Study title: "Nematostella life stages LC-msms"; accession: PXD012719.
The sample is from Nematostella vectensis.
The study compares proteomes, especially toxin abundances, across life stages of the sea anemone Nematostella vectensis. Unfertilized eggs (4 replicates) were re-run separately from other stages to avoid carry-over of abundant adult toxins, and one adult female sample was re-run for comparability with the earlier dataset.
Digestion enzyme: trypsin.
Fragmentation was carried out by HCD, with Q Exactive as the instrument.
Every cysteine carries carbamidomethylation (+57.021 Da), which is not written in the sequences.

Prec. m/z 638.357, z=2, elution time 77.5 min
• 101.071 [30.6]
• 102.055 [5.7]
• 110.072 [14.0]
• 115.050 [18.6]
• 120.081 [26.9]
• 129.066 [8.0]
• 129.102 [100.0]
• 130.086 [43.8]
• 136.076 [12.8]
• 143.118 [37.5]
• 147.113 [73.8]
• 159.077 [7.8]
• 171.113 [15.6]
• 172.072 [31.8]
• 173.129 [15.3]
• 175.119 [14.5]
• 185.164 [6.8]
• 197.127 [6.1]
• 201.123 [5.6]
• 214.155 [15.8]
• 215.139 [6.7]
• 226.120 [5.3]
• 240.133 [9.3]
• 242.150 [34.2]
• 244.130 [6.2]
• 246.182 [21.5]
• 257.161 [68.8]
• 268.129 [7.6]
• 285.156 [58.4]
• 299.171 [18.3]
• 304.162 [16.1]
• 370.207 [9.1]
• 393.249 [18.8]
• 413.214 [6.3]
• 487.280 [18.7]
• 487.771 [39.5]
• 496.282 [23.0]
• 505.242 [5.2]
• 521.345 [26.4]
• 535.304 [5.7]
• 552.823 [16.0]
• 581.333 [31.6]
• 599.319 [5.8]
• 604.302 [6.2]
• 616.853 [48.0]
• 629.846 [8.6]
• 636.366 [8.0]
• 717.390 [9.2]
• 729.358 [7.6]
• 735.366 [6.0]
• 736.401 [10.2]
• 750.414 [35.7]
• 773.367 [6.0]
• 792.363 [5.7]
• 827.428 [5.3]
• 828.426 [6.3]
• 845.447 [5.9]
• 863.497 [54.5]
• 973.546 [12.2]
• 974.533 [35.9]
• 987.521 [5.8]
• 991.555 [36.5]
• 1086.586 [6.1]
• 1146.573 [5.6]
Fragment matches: {"147.113": "y1", "246.182": "y2", "393.249": "y3", "521.345": "y4", "636.366": "y5", "750.414": "y6", "863.497": "y7", "991.555": "y8", "496.282": "y8++", "552.823": "y9++", "581.333": "y10++", "115.050": "b1", "172.072": "b2", "285.156": "b3", "413.214": "b4", "129.102": "y1-H2O", "130.086": "y1-NH3", "973.546": "y8-H2O", "974.533": "y8-NH3", "487.280": "y8-H2O++", "487.771": "y8-NH3++", "257.161": "a3", "629.846": "prec-NH3++", "143.118": "int GI-CO", "171.113": "int GI", "214.155": "int IQ-CO", "242.150": "int IQ", "244.130": "int DK", "299.171": "int GIQ", "505.242": "int NDKF", "101.071": "immonium Q", "120.081": "immonium F"}
Peptide candidates:
- [+43.0058]-AGIQLNDKFVK | 90%
Modified residues: carbamylation on the N-terminus
Formula: C57H94N16O17
Backbone bonds with an ion: 10 of 10
Source protein: Glyceraldehyde-3-phosphate dehydrogenase (NEMVEDRAFT_v1g243086, A7S5Y2)
Residues: 298-308
Species: Nematostella vectensis
Measured neutral mass: 1274.699 Da